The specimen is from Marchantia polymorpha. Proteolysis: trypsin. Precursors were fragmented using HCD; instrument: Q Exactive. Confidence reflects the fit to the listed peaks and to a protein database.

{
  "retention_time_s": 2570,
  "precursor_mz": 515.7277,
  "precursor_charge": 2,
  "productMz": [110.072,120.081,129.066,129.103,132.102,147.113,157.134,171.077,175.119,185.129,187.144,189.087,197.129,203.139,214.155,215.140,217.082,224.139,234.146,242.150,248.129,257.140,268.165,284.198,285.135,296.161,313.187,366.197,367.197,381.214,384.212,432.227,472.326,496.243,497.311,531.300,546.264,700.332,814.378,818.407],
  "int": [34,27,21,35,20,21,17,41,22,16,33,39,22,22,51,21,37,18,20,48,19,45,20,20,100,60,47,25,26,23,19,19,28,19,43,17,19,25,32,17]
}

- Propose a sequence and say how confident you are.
  TDNGFDFSK
Confidence: firm, 99%
Alternative assignments: none

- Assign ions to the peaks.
  y1 = 147.113; y2 = 234.146; y3 = 381.214; y4 = 496.243; y6 = 700.332; y7 = 814.378; b2 = 217.082; y1-H2O = 129.103; a2 = 189.087; immonium F = 120.081

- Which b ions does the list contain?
  b2.

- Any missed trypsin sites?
  There are none.